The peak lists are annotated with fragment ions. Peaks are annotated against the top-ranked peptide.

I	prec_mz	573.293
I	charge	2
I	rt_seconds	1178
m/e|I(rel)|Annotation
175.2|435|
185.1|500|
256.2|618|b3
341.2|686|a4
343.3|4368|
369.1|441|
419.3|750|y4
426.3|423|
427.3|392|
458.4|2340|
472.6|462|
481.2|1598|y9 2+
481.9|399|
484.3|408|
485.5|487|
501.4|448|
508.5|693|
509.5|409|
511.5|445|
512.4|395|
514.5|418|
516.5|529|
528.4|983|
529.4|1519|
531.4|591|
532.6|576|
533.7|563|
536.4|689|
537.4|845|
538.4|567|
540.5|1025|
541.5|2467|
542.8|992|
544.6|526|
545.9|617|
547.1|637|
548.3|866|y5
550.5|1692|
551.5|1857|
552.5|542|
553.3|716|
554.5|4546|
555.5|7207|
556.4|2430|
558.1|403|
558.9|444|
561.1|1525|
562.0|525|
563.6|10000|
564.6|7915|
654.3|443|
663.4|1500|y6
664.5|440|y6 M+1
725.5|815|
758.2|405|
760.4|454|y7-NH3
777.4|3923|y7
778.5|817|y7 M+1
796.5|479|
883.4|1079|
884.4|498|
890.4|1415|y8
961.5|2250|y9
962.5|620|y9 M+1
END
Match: LAALNDEGQSK - 99%
Modifications: none
Matched intensity: 19%
Bond coverage: 6 of 10
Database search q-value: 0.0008

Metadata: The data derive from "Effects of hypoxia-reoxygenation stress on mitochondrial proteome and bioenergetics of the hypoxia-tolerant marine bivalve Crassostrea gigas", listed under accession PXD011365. Taxon: Magallana gigas. Experimental condition: material: gill mitochondria. The sample was digested using trypsin. Fragmentation | CID. Fragment tolerance: 0.5 m/z.